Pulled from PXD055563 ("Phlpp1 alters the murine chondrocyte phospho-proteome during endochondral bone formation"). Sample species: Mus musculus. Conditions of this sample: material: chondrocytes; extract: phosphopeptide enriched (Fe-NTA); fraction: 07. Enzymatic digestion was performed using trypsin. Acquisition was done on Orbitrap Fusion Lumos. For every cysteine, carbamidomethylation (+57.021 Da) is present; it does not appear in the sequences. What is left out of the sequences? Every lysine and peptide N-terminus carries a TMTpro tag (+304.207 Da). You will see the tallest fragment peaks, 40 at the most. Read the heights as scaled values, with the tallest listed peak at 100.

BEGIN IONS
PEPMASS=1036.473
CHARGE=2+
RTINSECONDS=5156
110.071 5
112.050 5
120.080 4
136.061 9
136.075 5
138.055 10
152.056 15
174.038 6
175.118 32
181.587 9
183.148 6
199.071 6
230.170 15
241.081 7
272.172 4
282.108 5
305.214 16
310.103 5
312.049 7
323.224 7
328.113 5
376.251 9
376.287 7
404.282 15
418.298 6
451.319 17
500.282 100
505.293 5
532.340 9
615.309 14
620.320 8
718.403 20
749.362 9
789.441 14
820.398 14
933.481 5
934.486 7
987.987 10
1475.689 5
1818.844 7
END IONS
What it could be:
- AEDEALLS[+79.9663]EDDPIDR - 0.99
Explained intensity: 47%
Bonds covered: 9 of 14
Species: Mus musculus
Residues the ladder does not order: L7-D10, P12-D14
Fragment ions:
* 175.118 = y1
* 305.214 = cleaved tag
* 328.113 = int(DDP)
* 376.251 = b1
* 500.282 = y4
* 505.293 = b2
* 615.309 = y5
* 620.320 = b3
* 749.362 = b4
* 820.398 = b5
* 933.481 = b6